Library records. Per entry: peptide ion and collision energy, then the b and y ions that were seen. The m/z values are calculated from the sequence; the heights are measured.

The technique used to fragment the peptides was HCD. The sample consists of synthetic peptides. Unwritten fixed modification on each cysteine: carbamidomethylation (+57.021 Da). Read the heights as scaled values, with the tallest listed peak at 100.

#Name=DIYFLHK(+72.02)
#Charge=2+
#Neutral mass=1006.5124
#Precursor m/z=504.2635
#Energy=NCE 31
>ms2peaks
> 229.118 | 100 (b2)
> 469.277 | 86 (y3)
> 356.193 | 80 (y2)
> 616.345 | 66 (y4)
> 779.409 | 41 (y5)
> 110.071 | 32 (imm. H)
> 392.182 | 19 (b3)
> 539.250 | 17 (b4)
> 652.334 | 7 (b5)
> 390.208 | 3 (y5^2)
> 308.676 | 3 (y4^2)
> 219.134 | 1 (y1)
> 789.393 | 1 (b6)
$$$$

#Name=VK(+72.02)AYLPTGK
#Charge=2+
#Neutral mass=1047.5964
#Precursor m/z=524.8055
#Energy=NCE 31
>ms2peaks
> 402.235 | 100 (y4)
> 749.419 | 96 (y7)
> 300.192 | 47 (b2)
> 678.382 | 27 (y6)
> 515.319 | 27 (y5)
> 204.134 | 19 (y2)
> 949.535 | 18 (y8)
> 475.271 | 18 (y8^2)
> 371.229 | 16 (b3)
> 147.113 | 15 (y1)
> 305.182 | 8 (y3)
> 534.292 | 6 (b4)
> 375.213 | 3 (y7^2)
> 647.376 | 2 (b5)
> 324.192 | 1 (b5^2)
> 902.498 | 1 (b8)
> 451.753 | 1 (b8^2)
$$$$

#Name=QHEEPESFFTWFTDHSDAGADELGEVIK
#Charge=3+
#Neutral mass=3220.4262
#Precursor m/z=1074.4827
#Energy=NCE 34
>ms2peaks
> 147.113 | 100 (y1)
> 260.197 | 80 (y2)
> 266.125 | 80 (b2)
> 545.329 | 61 (y5)
> 1303.638 | 60 (y13)
> 395.167 | 52 (b3)
> 1101.579 | 50 (y11)
> 1030.542 | 42 (y10)
> 1440.697 | 41 (y14)
> 787.456 | 39 (y7)
> 359.265 | 37 (y3)
> 1216.606 | 32 (y12)
> 1349.619 | 31 (y24^2)
> 658.413 | 31 (y6)
> 1656.771 | 22 (y16)
> 524.210 | 21 (b4)
> 1555.724 | 18 (y15)
> 1803.840 | 15 (y17)
> 488.308 | 14 (y4)
> 902.483 | 13 (y8)
> 720.852 | 13 (y14^2)
> 1119.521 | 13 (y20^2)
> 984.406 | 11 (b8)
> 778.365 | 10 (y15^2)
> 1478.662 | 10 (y26^2)
> 1418.601 | 10 (b11)
> 891.376 | 9 (b14^2)
> 828.889 | 9 (y16^2)
> 1045.987 | 8 (y19^2)
> 1232.522 | 8 (b10)
> 837.337 | 7 (b7)
> 959.905 | 7 (b15^2)
> 1003.421 | 6 (b16^2)
$$$$

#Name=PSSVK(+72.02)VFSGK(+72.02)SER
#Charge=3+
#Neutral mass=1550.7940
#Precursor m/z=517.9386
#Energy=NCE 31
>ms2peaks
> 735.363 | 100 (y6)
> 648.331 | 81 (y5)
> 571.309 | 65 (b5)
> 882.432 | 56 (y7)
> 371.193 | 56 (b4)
> 175.119 | 52 (y1)
> 670.377 | 42 (b6)
> 286.158 | 37 (b5^2)
> 185.092 | 21 (b2)
> 296.158 | 16 (y4^2)
> 391.194 | 14 (y3)
> 591.310 | 13 (y4)
> 591.312 | 13 (y9^2)
> 272.124 | 13 (b3)
> 817.445 | 8 (b7)
> 981.500 | 7 (y8)
> 368.185 | 7 (y6^2)
> 452.742 | 6 (b8^2)
> 324.669 | 5 (y5^2)
> 904.477 | 3 (b8)
> 304.162 | 2 (y2)
> 684.362 | 1 (y11^2)
> 689.348 | 1 (b12^2)
$$$$

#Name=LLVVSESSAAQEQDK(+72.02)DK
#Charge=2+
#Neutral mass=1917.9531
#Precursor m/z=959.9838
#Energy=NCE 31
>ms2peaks
> 227.175 | 100 (b2)
> 326.244 | 48 (b3)
> 1494.655 | 35 (y13)
> 1033.480 | 26 (y8)
> 1278.581 | 25 (y11)
> 577.283 | 22 (y4)
> 1191.549 | 21 (y10)
> 462.256 | 17 (y3)
> 1104.517 | 17 (y9)
> 705.341 | 16 (y5)
> 834.384 | 14 (y6)
> 1407.623 | 12 (y12)
> 262.140 | 11 (y2)
> 147.113 | 10 (y1)
> 1593.724 | 10 (y14)
> 962.443 | 6 (y7)
> 425.312 | 4 (b4)
> 1692.792 | 3 (y15)
> 1214.626 | 2 (b12)
> 728.419 | 2 (b7)
> 886.488 | 1 (b9)
> 1457.712 | 1 (b14)
> 639.794 | 1 (y11^2)
$$$$

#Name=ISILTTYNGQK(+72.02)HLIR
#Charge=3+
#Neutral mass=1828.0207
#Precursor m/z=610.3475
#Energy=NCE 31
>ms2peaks
> 175.119 | 100 (y1)
> 201.123 | 72 (b2)
> 758.418 | 33 (y12^2)
> 651.352 | 31 (y10^2)
> 314.207 | 24 (b3)
> 701.875 | 20 (y11^2)
> 738.462 | 15 (y5)
> 462.275 | 14 (y7^2)
> 538.346 | 14 (y4)
> 288.203 | 13 (y2)
> 923.542 | 10 (y7)
> 714.878 | 10 (b12^2)
> 1200.648 | 8 (y9)
> 401.287 | 8 (y3)
> 1037.585 | 7 (y8)
> 600.828 | 6 (y9^2)
> 858.476 | 6 (y14^2)
> 814.960 | 5 (y13^2)
> 269.677 | 4 (y4^2)
> 1301.696 | 4 (y10)
> 771.420 | 3 (b13^2)
> 866.521 | 3 (y6)
> 427.292 | 2 (b4)
> 1402.744 | 1 (y11)
> 1091.573 | 1 (b10)
$$$$

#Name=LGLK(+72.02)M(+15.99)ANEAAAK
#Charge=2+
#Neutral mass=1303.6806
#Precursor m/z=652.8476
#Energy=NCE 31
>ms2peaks
> 147.113 | 100 (y1)
> 674.347 | 57 (y7)
> 511.253 | 47 (y9^2)
> 218.150 | 42 (y2)
> 171.113 | 40 (b2)
> 821.382 | 31 (y8)
> 289.187 | 27 (y3)
> 360.224 | 21 (y4)
> 603.310 | 18 (y6)
> 484.313 | 17 (b4)
> 567.795 | 17 (y10^2)
> 1021.498 | 14 (y9)
> 489.267 | 11 (y5)
> 284.197 | 9 (b3)
> 702.385 | 7 (b6)
> 1158.582 | 6 (b11)
> 1191.604 | 6 (y11)
> 473.239 | 5 (b8^2)
> 816.428 | 3 (b7)
> 411.195 | 3 (y8^2)
> 631.348 | 1 (b5)
$$$$

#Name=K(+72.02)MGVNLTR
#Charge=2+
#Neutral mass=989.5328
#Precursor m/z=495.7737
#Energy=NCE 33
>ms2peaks
> 659.383 | 100 (y6)
> 790.424 | 49 (y7)
> 503.294 | 13 (y4)
> 175.119 | 11 (y1)
> 389.185 | 10 (b3)
> 332.164 | 7 (b2)
> 602.362 | 5 (y5)
> 276.167 | 4 (y2)
> 389.251 | 3 (y3)
> 488.254 | 1 (b4)
> 602.297 | 1 (b5)
$$$$

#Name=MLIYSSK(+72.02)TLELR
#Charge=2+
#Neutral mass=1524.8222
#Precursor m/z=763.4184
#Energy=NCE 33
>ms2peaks
> 1168.621 | 100 (y9)
> 1005.557 | 88 (y8)
> 245.132 | 77 (b2)
> 1281.705 | 37 (y10)
> 918.525 | 32 (y7)
> 175.119 | 29 (y1)
> 288.203 | 19 (y2)
> 358.216 | 17 (b3)
> 631.377 | 14 (y5)
> 831.493 | 8 (y6)
> 417.246 | 7 (y3)
> 530.330 | 7 (y4)
> 1394.789 | 5 (y11)
$$$$

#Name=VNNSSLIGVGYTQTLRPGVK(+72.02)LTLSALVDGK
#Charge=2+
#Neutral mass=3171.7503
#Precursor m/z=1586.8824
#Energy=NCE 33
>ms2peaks
> 204.134 | 100 (y2)
> 319.161 | 87 (y3)
> 418.230 | 73 (y4)
> 531.314 | 57 (y5)
> 214.119 | 46 (b2)
> 689.383 | 43 (y7)
> 602.351 | 38 (y6)
> 328.162 | 34 (b3)
> 415.194 | 33 (b4)
> 1703.907 | 29 (b16)
> 615.310 | 25 (b6)
> 1469.857 | 24 (y14)
> 502.226 | 18 (b5)
> 147.113 | 18 (y1)
> 903.515 | 18 (y9)
> 785.415 | 16 (b8)
> 1223.189 | 15 (y23^2)
> 802.467 | 15 (y8)
$$$$

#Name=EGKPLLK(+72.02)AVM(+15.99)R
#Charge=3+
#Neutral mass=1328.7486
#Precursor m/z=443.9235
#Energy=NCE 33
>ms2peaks
> 492.260 | 100 (y4)
> 421.223 | 39 (y3)
> 175.119 | 35 (y1)
> 692.376 | 27 (y5)
> 508.302 | 24 (y8^2)
> 322.154 | 23 (y2)
> 346.692 | 11 (y5^2)
> 525.303 | 8 (b5)
> 315.166 | 4 (b3)
> 805.460 | 4 (y6)
> 246.634 | 3 (y4^2)
> 211.115 | 2 (y3^2)
> 1015.597 | 2 (y8)
$$$$

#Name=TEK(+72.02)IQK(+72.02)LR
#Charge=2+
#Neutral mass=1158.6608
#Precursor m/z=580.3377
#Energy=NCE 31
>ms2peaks
> 729.462 | 100 (y5)
> 616.378 | 90 (y4)
> 929.578 | 72 (y6)
> 175.119 | 69 (y1)
> 431.214 | 41 (b3)
> 488.319 | 34 (y3)
> 231.098 | 33 (b2)
> 288.203 | 28 (y2)
> 465.293 | 19 (y6^2)
> 544.298 | 6 (b4)
> 1058.620 | 6 (y7)
> 365.235 | 4 (y5^2)
> 493.282 | 3 (b7^2)
> 672.356 | 2 (b5)
> 529.814 | 1 (y7^2)
$$$$

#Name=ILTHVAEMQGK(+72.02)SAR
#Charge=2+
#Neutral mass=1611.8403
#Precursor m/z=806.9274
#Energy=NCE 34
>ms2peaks
> 1049.504 | 100 (y9)
> 1148.573 | 51 (y10)
> 849.425 | 50 (y7)
> 246.156 | 26 (y2)
> 978.467 | 26 (y8)
> 175.119 | 20 (y1)
> 425.216 | 16 (y7^2)
> 643.320 | 16 (y11^2)
> 1285.632 | 13 (y11)
> 465.282 | 13 (b4)
> 564.350 | 10 (b5)
> 1386.679 | 9 (y12)
> 718.384 | 8 (y6)
> 227.175 | 8 (b2)
> 590.326 | 8 (y5)
> 693.843 | 7 (y12^2)
> 333.188 | 4 (y3)
> 533.304 | 3 (y4)
> 1023.529 | 2 (b9)
> 635.388 | 2 (b6)
> 328.223 | 2 (b3)
$$$$